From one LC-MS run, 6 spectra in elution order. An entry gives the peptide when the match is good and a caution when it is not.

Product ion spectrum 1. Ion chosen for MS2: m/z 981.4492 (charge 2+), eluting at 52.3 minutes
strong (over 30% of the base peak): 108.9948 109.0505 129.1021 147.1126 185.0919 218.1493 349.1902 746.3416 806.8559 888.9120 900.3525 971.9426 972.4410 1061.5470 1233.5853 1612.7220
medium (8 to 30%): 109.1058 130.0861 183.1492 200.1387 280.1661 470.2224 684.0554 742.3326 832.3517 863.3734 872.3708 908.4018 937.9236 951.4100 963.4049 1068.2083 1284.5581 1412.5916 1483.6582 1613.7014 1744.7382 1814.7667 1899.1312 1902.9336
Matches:
1. SPLGDEEGDRVEQAEMAK picked at isotope +1	firm, 99%
Calculated mass: 1959.8844 Da
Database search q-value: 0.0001
Marked peaks: precursor-NH3^2 972.4410, b15^2 806.8559, y2 218.1493, precursor-H2O^2 971.9426, y1 147.1126, y3 349.1902, y13^2 746.3416, y16^2 888.9120, b2 185.0919, y1-H2O 129.1021, y9 1061.5470, y11 1233.5853, b9 900.3525, b15 1612.7220, b16^2 872.3708, b17 1814.7667, b14^2 742.3326, y1-NH3 130.0861, b12 1284.5581, b16-H2O^2 863.3734, b3-H2O 280.1661, b14 1483.6582, b5 470.2224, y15^2 832.3517, y2-H2O 200.1387

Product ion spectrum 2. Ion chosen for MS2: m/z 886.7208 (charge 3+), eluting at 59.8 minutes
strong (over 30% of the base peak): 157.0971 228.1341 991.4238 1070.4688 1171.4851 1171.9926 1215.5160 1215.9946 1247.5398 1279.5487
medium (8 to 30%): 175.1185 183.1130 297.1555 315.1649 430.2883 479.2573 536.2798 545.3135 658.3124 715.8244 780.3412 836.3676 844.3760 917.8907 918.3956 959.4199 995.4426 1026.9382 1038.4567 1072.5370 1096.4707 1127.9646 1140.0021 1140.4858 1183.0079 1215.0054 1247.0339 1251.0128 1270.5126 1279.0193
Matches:
1. VGASSDSAFM(+15.99)QEDEDNPSIDDVRR picked at isotope +2	firm, 99%
Calculated mass: 2655.1355 Da
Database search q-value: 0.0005
From protein: UBX domain-containing protein (Mp_1g20270, A0AAF6AS76)
Marked peaks: b2 157.0971, y21^2 iso1 1215.5160, y20^2 iso1 1171.9926, y16^2 991.4238, y18^2 1070.4688, b3 228.1341, y23-CH4SO^2 iso1 1247.5398, y20^2 1171.4851, y15^2 iso1 918.3956, y19^2 1127.9646, y23^2 1279.0193, y18-CH4SO^2 1038.4567, y21^2 1215.0054, y9^2 536.2798, y8^2 479.2573, y15^2 917.8907, y17^2 1026.9382, b4-H2O 297.1555, y1 175.1185, y3 430.2883, y4 545.3135, y21-CH4SO^2 1183.0079, y23-NH3^2 1270.5126, y11^2 658.3124, b4 315.1649, y12^2 715.8244, y13^2 780.3412, y14^2 844.3760, y23-CH4SO^2 1247.0339

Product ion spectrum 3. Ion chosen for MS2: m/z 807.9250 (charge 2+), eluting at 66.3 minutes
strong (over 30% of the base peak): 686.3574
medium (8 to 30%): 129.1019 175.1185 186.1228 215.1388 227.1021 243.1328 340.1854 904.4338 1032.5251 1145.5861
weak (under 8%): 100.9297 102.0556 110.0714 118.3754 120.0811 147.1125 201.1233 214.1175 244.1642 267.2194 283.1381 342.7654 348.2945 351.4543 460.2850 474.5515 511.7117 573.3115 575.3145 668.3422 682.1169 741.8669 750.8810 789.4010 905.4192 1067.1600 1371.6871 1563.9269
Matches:
1. LEPELKDVDDATLR picked at isotope +1	firm, 99%
Calculated mass: 1612.8308 Da
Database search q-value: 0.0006
From protein: CRAL-TRIO domain-containing protein (AXG93_3309s1280, A0A176W5Q4)
Marked peaks: y12^2 686.3574, int. EP 227.1021, y8 904.4338, y9 1032.5251, a2 215.1388, b2 243.1328, y1 175.1185, b3 340.1854, y10^2 573.3115, y13-H2O^2 741.8669, y12 1371.6871, y4 460.2850, y7 789.4010, y5 575.3145, y13^2 750.8810, imm(E) 102.0556

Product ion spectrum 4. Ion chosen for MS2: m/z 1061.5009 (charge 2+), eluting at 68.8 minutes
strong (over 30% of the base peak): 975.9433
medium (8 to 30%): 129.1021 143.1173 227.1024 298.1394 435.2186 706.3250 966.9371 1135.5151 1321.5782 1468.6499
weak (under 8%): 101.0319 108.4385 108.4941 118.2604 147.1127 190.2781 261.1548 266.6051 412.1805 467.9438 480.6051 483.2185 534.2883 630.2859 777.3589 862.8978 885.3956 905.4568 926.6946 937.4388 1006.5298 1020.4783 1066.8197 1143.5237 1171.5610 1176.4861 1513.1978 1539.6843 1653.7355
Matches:
1. AVPEANAFWDDKAGDVSSNK picked at isotope +1	firm, 99%
Calculated mass: 2119.9811 Da
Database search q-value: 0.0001
Marked peaks: y18^2 975.9433, y12 1321.5782, y4 435.2186, int. PE 227.1024, int. PEA 298.1394, y13 1468.6499, y18-H2O^2 966.9371, y7 706.3250, y11 1135.5151, a2 143.1173, y1-H2O 129.1021, int. PEAN 412.1805, y16^2 862.8978, int. PEANA 483.2185, y2 261.1548, y14 1539.6843, y10 1020.4783, y5 534.2883, y15 1653.7355, int. PEANAF 630.2859, y9 905.4568, y8 777.3589, y1 147.1127

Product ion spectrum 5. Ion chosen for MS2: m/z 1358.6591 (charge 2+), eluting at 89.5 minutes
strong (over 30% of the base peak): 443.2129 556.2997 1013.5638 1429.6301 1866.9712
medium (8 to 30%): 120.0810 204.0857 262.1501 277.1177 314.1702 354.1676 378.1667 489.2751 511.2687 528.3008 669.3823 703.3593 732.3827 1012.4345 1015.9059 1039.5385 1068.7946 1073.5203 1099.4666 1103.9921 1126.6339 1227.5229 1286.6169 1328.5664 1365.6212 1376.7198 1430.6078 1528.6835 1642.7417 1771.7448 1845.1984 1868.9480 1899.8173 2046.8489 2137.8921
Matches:
1. IAEELIFGAENVTTGASNDFM(+15.99)QVSR picked at isotope +1	good, 90%
Calculated mass: 2714.2858 Da
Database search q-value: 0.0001
Marked peaks: b5 556.2997, y13 1429.6301, b4 443.2129, y11 1227.5229, y2 262.1501, y12 1328.5664, imm(F) 120.0810, y18 1899.8173, b6 669.3823, y9 1099.4666, y14 1528.6835, a5 528.3008, y15 1642.7417, y8 1012.4345, y4 489.2751, b3 314.1702

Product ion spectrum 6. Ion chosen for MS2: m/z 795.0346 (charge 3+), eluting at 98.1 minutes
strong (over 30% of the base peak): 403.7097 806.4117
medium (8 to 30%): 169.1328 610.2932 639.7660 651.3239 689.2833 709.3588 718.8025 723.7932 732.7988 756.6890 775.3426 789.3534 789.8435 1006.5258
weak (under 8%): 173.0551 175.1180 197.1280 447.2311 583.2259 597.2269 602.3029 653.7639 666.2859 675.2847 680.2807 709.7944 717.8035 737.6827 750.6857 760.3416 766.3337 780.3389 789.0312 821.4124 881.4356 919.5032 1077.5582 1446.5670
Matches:
1. DGSGDFYTIAGALASIPVYNSAR plus a calcium ion in place of two protons (+37.947 Da), site not determined	tentative, 40%
Marked peaks: y7 806.4117, y7^2 403.7097, y22^3 756.6890, precursor-NH3^3 789.3534, y5 610.2932, y9 1006.5258, int. PV-CO 169.1328, y6 709.3588, y1 175.1180, precursor-H2O^3 789.0312, int. PV 197.1280, y10 1077.5582, y21^3 737.6827, y8 919.5032, y4 447.2311, b15-H2O 1446.5670, b2 173.0551

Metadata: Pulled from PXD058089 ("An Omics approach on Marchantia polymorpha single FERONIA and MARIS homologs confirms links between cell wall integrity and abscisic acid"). The sample comes from Marchantia polymorpha. The enzyme used for digestion was trypsin. MS2 spectra: HCD, acquired on Q Exactive Plus.